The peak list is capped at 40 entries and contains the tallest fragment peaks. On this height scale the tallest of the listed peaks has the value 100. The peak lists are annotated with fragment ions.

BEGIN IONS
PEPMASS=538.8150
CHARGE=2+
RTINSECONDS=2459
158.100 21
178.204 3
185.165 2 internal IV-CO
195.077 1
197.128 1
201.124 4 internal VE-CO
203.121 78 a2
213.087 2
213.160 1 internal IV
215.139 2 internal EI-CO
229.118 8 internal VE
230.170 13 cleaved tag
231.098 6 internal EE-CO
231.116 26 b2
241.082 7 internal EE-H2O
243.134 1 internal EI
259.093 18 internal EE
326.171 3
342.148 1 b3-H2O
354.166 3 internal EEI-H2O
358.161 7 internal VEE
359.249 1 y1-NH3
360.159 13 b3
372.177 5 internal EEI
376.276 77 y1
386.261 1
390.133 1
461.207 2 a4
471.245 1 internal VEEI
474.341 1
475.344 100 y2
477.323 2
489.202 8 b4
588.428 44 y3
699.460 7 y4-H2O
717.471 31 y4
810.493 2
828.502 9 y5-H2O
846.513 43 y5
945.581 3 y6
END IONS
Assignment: MVEEIVK[+229.1629] - 0.99
PTMs: a TMT 6/10/11-plex tag on K7 | Elemental formula: C45[13C]4H86N9[15N]O14S | Theoretical neutral mass: 1075.6150 Da | Explained intensity: 93% | From protein: Fibrinogen gamma chain (Fgg, Q8VCM7) | Protein positions: 114-120 | Organism: Mus musculus | Observed mass: 1075.615 Da

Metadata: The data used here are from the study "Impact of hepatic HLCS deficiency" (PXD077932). Origin (species): Mus musculus. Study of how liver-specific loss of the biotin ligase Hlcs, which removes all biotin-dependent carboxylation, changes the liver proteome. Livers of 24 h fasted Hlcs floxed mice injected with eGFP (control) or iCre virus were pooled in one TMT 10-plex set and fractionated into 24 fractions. Recorded for this sample: run type: fraction series; material: liver; genotype: Hlcs floxed; time: 24 h fasted; tmt mix: eGFP-injected control and iCre-injected Hlcs liver knockout; fraction: 22. Proteins were subjected to digestion with trypsin. Recorded with HCD fragmentation (instrument: Orbitrap Fusion Lumos).